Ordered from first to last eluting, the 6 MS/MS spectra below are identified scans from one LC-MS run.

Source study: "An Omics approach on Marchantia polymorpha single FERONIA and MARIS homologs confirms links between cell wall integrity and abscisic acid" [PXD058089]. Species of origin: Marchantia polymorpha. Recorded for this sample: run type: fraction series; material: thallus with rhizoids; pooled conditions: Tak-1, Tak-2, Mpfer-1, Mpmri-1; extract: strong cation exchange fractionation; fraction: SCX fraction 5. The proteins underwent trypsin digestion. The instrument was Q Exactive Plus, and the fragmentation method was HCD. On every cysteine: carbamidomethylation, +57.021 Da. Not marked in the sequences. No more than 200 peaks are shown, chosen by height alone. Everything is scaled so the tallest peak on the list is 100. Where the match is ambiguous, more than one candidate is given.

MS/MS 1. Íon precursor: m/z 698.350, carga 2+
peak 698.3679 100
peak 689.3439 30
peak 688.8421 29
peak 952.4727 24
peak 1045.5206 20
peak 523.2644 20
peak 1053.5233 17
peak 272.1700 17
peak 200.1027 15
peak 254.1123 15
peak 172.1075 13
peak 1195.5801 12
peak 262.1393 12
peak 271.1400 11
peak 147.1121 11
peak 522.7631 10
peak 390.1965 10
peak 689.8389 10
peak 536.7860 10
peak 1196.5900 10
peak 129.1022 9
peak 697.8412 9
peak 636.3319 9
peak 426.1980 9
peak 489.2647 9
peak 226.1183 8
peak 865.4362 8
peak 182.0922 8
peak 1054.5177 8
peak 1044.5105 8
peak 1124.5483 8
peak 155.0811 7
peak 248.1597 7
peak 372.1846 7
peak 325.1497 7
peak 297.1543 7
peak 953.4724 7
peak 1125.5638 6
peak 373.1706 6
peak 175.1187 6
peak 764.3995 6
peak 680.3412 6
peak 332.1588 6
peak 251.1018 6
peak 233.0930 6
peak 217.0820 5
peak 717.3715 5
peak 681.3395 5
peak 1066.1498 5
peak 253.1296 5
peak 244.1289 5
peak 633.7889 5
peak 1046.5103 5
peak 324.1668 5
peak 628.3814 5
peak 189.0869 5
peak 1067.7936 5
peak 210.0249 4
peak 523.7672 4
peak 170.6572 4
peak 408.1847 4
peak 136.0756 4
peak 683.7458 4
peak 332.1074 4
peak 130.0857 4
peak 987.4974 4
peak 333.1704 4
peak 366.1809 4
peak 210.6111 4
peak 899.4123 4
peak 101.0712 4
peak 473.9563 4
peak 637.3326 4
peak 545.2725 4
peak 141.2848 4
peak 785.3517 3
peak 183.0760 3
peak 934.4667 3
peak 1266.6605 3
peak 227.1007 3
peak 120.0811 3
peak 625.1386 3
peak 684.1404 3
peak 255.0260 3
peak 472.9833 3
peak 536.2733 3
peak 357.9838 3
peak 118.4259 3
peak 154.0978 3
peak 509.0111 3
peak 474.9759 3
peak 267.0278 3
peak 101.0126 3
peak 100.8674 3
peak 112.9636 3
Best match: QAAATSTQFVQDK via the M+1 peak 99%
Peak annotations: 147.1121 y1 +K, 262.1393 y2 +D, 390.1965 y3 +Q, 489.2647 y4 +V, 636.3319 y5 +F, 764.3995 y6 +Q, 865.4362 y7 +T, 952.4727 y8 +S, 1053.5233 y9 +T, 1124.5483 y10 +A, 1195.5801 y11 +A, 200.1027 b2 +QA, 271.1400 b3 +A, 129.1022 y1-H2O, 130.0857 y1-NH3, 244.1289 y2-H2O, 372.1846 y3-H2O, 373.1706 y3-NH3, 934.4667 y8-H2O, 182.0922 b2-H2O, 183.0760 b2-NH3, 253.1296 b3-H2O, 254.1123 b3-NH3, 324.1668 b4-H2O, 325.1497 b4-NH3, 426.1980 b5-NH3, 987.4974 b10-H2O, 101.0712 a1, 172.1075 a2, 688.8421 p-H2O++, 689.3439 p-NH3++, 697.8412 p++, 189.0869 TS internal, 120.0811 immonium F, 637.3326 y5 13C, 953.4724 y8 13C, 1054.5177 y9 13C, 1196.5900 y11 13C

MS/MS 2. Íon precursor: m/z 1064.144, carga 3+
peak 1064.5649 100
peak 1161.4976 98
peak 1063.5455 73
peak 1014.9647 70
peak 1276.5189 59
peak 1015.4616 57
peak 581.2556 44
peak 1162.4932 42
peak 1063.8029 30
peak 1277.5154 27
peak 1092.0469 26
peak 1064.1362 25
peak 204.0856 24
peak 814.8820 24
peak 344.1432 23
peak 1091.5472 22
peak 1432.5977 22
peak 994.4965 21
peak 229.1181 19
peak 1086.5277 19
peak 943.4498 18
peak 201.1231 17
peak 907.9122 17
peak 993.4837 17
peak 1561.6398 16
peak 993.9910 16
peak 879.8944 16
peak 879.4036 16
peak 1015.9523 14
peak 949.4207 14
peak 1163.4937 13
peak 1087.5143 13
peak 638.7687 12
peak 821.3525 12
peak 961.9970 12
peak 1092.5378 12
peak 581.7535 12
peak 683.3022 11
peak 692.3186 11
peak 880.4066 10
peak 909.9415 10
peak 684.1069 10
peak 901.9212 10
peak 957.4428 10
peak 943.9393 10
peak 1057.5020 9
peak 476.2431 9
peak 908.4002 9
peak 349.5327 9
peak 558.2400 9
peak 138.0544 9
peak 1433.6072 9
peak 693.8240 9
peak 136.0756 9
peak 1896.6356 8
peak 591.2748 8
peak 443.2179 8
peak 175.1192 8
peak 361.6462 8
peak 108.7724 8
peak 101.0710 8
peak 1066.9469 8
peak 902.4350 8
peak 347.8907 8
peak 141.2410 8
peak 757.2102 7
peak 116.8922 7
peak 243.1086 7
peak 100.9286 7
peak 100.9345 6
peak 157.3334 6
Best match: VEDVDKGKGEAEELEEGVDPDQETDETAR via the M+1 peak 99%
Peak annotations: 175.1192 y1 +R, 476.2431 y4 +ETA, 591.2748 y5 +D, 692.3186 y6 +T, 821.3525 y7 +E, 949.4207 y8 +Q, 1161.4976 y10 +PD, 581.2556 y10++, 1276.5189 y11 +D, 638.7687 y11++, 1432.5977 y13 +GV, 1561.6398 y14 +E, 1066.9469 y19++, 229.1181 b2 +VE, 344.1432 b3 +D, 443.2179 b4 +V, 558.2400 b5 +D, 1057.5020 b10, 693.8240 b13++ +AEE, 814.8820 b15++ +LE, 879.4036 b16++ +E, 907.9122 b17++ +G, 957.4428 b18++ +V, 1014.9647 b19++ +D, 201.1231 a2, 1063.8029 p+++, 101.0710 immonium Q, 581.7535 y10++ 13C, 1015.4616 b19++ 13C, 1064.1362 p+++ 13C, 1162.4932 y10 13C, 1163.4937 y10 13C2, 1277.5154 y11 13C, 1433.6072 y13 13C

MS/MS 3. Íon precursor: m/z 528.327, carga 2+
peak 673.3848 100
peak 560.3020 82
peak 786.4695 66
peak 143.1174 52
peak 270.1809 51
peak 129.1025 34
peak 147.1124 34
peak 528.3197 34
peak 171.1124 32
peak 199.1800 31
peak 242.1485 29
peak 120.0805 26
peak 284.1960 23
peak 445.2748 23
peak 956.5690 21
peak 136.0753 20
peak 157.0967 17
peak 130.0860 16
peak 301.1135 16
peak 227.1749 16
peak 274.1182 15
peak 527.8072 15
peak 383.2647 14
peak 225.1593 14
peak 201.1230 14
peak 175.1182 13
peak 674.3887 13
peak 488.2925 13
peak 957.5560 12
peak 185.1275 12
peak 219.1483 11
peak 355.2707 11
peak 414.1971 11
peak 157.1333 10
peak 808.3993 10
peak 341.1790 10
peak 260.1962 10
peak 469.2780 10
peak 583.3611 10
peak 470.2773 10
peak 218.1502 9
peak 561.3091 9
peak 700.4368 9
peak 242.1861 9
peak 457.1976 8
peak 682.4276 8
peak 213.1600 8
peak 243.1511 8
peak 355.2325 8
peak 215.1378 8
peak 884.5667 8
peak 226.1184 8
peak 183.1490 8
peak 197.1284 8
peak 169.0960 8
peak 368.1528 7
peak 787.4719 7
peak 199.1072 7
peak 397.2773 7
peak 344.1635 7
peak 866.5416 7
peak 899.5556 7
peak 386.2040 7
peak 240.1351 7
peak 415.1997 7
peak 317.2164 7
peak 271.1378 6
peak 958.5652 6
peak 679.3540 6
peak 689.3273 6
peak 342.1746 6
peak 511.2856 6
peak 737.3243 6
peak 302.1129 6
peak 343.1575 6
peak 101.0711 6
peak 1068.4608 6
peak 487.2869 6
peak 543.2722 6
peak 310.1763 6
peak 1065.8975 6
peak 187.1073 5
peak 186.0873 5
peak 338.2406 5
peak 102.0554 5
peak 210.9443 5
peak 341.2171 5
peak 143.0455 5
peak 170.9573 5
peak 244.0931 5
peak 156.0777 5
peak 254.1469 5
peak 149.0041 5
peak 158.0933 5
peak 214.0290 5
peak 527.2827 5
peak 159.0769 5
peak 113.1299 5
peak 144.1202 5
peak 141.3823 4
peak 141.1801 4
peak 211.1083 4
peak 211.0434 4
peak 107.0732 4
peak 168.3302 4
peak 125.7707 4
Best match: VGIIIN[Deamidated]GQLK 98%
Peak annotations: 147.1124 y1 +K, 260.1962 y2 +L, 445.2748 y4 +GQ, 560.3020 y5 +N[Deamidated], 673.3848 y6 +I, 786.4695 y7 +I, 899.5556 y8 +I, 956.5690 y9 +G, 157.0967 b2 +VG, 270.1809 b3 +I, 383.2647 b4 +I, 130.0860 y1-NH3, 543.2722 y5-NH3, 129.1025 a2, 242.1861 a3, 355.2707 a4, 284.1960 GII internal, 301.1135 N[Deamidated]GQ internal, 397.2773 GIII internal, 414.1971 IN[Deamidated]GQ internal, 101.0711 immonium Q, 415.1997 IN[Deamidated]GQ internal 13C, 561.3091 y5 13C, 674.3887 y6 13C, 787.4719 y7 13C

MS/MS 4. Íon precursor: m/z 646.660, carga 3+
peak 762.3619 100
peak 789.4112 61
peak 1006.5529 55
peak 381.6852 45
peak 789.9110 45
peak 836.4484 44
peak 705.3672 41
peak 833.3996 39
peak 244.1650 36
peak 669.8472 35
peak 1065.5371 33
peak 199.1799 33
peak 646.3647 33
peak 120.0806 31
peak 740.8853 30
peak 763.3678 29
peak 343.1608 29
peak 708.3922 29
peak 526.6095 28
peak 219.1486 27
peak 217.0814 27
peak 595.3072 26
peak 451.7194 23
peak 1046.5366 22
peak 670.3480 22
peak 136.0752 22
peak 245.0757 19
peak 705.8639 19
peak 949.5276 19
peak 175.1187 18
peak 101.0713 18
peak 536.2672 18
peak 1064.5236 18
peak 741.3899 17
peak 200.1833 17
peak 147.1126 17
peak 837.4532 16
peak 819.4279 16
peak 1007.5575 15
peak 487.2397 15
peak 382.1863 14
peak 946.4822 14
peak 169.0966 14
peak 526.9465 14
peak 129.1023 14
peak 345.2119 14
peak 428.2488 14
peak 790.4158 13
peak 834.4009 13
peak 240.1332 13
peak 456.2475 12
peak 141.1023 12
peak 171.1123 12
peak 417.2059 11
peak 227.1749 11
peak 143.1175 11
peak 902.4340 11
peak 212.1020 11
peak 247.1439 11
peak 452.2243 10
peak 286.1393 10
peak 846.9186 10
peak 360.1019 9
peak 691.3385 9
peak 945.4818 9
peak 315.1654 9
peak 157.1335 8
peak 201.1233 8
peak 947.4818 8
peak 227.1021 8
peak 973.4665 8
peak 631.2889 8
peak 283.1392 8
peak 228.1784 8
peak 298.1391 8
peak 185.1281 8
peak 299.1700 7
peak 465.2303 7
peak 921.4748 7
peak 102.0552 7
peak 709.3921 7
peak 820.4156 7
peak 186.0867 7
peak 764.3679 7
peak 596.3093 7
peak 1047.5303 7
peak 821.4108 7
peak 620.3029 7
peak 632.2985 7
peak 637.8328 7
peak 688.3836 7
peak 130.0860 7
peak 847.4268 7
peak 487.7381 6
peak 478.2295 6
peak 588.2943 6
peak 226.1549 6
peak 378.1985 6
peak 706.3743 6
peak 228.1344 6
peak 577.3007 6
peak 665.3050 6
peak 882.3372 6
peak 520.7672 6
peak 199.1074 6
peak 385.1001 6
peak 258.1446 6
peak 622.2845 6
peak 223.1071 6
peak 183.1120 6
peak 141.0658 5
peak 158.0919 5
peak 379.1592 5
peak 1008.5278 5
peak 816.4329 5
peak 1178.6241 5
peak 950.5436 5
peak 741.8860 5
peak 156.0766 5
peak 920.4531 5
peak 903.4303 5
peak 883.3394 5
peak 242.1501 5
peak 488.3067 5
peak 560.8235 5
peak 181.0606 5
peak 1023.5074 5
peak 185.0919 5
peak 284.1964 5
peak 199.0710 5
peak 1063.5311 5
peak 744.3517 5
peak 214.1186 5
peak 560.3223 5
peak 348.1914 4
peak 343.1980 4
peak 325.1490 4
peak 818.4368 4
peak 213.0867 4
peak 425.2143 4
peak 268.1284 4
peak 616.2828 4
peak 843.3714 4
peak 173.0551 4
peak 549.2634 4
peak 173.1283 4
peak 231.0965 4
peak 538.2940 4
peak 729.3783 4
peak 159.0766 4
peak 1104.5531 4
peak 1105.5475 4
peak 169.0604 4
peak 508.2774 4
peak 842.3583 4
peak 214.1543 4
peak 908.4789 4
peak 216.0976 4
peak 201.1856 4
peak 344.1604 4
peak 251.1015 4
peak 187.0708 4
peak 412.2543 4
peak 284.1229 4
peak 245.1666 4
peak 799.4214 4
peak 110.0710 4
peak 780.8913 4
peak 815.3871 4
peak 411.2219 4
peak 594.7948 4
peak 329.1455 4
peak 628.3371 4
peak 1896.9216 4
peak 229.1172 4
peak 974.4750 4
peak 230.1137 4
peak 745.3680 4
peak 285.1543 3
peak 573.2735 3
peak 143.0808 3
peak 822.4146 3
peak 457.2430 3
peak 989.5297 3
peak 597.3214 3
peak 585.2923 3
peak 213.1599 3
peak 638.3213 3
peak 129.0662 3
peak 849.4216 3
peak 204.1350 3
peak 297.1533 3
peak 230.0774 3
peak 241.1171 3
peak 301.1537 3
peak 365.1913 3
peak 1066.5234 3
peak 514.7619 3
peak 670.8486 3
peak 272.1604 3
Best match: YSQVAAAAASALAPEASSSGK via the M+1 peak 99%
Peak annotations: 147.1126 y1 +K, 204.1350 y2 +G, 378.1985 y4 +SS, 465.2303 y5 +S, 536.2672 y6 +A, 665.3050 y7 +E, 762.3619 y8 +P, 381.6852 y8++, 417.2059 y9++ +A, 946.4822 y10 +L, 588.2943 y13++ +ASA, 251.1015 b2 +YS, 379.1592 b3 +Q, 478.2295 b4 +V, 549.2634 b5 +A, 620.3029 b6 +A, 691.3385 b7 +A, 920.4531 b10 +AAS, 129.1023 y1-H2O, 130.0860 y1-NH3, 815.3871 y9-H2O, 902.4340 b10-H2O, 973.4665 b11-H2O, 223.1071 a2, 212.1020 AAS-H2O internal, 214.1186 AAA internal, 230.1137 AAS internal, 242.1501 VAA internal, 272.1604 SAL internal, 285.1543 AAAA internal, 297.1533 SQV-H2O internal, 298.1391 APE internal, 299.1700 QVA internal, 315.1654 SQV internal, 343.1980 ASAL internal, 411.2219 LAPE internal, 101.0713 immonium Q, 102.0552 immonium E, 136.0752 immonium Y, 382.1863 y8++ 13C, 763.3678 y8 13C, 764.3679 y8 13C2, 903.4303 b10-H2O 13C, 947.4818 y10 13C, 974.4750 b11-H2O 13C

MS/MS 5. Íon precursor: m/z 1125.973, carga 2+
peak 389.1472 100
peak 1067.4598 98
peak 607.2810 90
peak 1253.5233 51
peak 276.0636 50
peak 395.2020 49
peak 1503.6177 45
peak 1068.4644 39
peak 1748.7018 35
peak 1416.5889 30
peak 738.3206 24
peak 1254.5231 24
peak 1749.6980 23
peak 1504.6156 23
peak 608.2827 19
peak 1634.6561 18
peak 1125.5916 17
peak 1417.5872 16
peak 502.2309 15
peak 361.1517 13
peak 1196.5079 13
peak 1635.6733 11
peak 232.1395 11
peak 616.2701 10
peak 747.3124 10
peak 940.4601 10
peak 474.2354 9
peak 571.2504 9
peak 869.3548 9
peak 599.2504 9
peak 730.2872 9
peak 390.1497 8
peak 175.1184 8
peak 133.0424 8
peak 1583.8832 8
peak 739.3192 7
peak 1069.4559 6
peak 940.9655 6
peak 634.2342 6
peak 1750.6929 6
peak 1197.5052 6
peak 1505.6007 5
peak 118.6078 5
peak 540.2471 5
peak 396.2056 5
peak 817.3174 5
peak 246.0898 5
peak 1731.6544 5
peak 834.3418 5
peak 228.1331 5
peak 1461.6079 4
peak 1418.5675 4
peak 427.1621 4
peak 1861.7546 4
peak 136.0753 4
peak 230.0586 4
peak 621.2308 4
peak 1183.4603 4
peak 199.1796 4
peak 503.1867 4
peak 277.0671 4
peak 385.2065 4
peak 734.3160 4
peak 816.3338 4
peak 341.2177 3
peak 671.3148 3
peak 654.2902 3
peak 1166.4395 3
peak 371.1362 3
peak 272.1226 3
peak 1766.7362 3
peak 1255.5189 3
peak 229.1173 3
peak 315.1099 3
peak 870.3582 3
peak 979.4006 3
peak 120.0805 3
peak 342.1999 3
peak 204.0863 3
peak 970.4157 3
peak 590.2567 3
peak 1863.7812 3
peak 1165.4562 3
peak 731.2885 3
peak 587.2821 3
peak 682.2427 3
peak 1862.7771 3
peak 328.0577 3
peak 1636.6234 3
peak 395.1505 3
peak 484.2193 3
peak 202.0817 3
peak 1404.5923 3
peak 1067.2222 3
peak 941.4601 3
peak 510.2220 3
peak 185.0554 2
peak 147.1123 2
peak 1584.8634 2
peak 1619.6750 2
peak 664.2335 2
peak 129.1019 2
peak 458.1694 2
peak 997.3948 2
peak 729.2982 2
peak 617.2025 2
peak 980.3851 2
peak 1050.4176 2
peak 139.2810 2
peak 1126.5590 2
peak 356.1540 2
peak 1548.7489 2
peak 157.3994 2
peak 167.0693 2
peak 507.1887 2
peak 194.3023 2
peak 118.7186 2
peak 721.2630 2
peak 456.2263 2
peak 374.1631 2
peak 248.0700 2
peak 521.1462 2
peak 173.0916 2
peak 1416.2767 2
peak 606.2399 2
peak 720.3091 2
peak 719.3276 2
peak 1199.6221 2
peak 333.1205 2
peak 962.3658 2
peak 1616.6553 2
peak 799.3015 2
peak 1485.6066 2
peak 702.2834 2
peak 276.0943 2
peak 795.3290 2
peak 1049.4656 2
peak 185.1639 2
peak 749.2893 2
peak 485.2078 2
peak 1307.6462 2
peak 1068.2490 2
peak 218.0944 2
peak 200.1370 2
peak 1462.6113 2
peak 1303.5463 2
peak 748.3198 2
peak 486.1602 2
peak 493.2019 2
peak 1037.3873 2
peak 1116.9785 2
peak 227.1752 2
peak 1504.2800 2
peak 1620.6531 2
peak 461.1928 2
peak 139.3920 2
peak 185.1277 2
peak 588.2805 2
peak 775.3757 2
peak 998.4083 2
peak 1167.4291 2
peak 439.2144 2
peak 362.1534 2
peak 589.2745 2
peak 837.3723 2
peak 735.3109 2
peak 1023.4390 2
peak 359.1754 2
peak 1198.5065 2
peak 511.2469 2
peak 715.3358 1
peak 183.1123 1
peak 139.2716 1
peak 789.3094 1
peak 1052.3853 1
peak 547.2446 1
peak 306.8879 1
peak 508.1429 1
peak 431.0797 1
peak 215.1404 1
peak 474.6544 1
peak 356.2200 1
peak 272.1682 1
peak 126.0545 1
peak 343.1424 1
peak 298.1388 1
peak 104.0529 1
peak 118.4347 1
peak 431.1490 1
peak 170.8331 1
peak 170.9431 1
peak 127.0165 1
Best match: CDLINMSYGEPTMMPDYGR via the M+1 peak 99%
Peak annotations: 175.1184 y1 +R, 232.1395 y2 +G, 395.2020 y3 +Y, 607.2810 y5 +PD, 738.3206 y6 +M, 869.3548 y7 +M, 970.4157 y8 +T, 1067.4598 y9 +P, 1196.5079 y10 +E, 1253.5233 y11 +G, 1416.5889 y12 +Y, 1503.6177 y13 +S, 1634.6561 y14 +M, 1748.7018 y15 +N, 276.0636 b2 +CD, 389.1472 b3 +L, 502.2309 b4 +I, 616.2701 b5 +N, 747.3124 b6 +M, 834.3418 b7 +S, 1183.4603 b10 +YGE, 493.2019 y4-NH3, 589.2745 y5-H2O, 590.2567 y5-NH3, 720.3091 y6-H2O, 1485.6066 y13-H2O, 1616.6553 y14-H2O, 371.1362 b3-H2O, 484.2193 b4-H2O, 599.2504 b5-NH3, 729.2982 b6-H2O, 730.2872 b6-NH3, 816.3338 b7-H2O, 817.3174 b7-NH3, 979.4006 b8-H2O, 980.3851 b8-NH3, 1165.4562 b10-H2O, 1166.4395 b10-NH3, 133.0424 a1, 248.0700 a2, 361.1517 a3, 474.2354 a4, 588.2805 a5, 199.1796 LI-CO internal, 200.1370 IN-CO internal, 218.0944 NM-CO internal, 227.1752 LI internal, 228.1331 IN internal, 229.1173 DL internal, 246.0898 NM internal, 315.1099 NMS-H2O internal, 333.1205 NMS internal, 341.2177 LIN internal, 342.1999 DLI internal, 359.1754 INM internal, 507.1887 MPDY internal, 104.0529 immonium M, 136.0753 immonium Y, 277.0671 b2 13C, 362.1534 a3 13C, 390.1497 b3 13C, 396.2056 y3 13C, 608.2827 y5 13C, 731.2885 b6-NH3 13C, 739.3192 y6 13C, 748.3198 b6 13C, 870.3582 y7 13C, 1068.4644 y9 13C, 1197.5052 y10 13C, 1198.5065 y10 13C2, 1254.5231 y11 13C, 1255.5189 y11 13C2, 1417.5872 y12 13C, 1504.6156 y13 13C, 1635.6733 y14 13C, 1749.6980 y15 13C, 1750.6929 y15 13C2

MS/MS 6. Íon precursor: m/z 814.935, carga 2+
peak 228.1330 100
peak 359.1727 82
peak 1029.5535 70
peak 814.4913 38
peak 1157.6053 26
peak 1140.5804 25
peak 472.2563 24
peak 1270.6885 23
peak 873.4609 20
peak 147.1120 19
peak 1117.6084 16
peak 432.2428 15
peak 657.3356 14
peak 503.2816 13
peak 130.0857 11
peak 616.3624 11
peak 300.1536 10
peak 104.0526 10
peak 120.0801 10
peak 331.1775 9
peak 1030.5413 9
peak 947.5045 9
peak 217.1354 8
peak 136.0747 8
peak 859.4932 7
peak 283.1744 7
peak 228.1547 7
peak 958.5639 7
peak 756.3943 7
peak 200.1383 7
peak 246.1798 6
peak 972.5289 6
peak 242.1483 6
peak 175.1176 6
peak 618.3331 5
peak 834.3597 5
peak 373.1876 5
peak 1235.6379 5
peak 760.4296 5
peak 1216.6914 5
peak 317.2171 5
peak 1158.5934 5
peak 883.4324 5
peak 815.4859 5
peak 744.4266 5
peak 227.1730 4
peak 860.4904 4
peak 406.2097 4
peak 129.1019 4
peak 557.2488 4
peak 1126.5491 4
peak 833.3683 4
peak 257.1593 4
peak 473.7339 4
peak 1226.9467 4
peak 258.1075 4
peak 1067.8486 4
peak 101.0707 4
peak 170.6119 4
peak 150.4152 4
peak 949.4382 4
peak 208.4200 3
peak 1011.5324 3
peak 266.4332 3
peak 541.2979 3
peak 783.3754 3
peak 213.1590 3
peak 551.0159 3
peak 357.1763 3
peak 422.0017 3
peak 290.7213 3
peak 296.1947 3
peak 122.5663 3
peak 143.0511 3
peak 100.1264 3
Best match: [Carbamyl]-ALMLQGVEQLADAVK 90%
Peak annotations: 147.1120 y1 +K, 246.1798 y2 +V, 317.2171 y3 +A, 432.2428 y4 +D, 503.2816 y5 +A, 616.3624 y6 +L, 744.4266 y7 +Q, 873.4609 y8 +E, 972.5289 y9 +V, 1029.5535 y10 +G, 1157.6053 y11 +Q, 1270.6885 y12 +L, 228.1330 b2 +[Carbamyl]-AL, 359.1727 b3 +M, 472.2563 b4 +L, 657.3356 b6 +QG, 756.3943 b7 +V, 129.1019 y1-H2O, 130.0857 y1-NH3, 1011.5324 y10-H2O, 1140.5804 y11-NH3, 200.1383 a2, 331.1775 a3, 242.1483 LQ internal, 258.1075 EQ internal, 300.1536 LAD internal, 357.1763 VEQ internal, 373.1876 MLQ internal, 101.0707 immonium Q, 104.0526 immonium M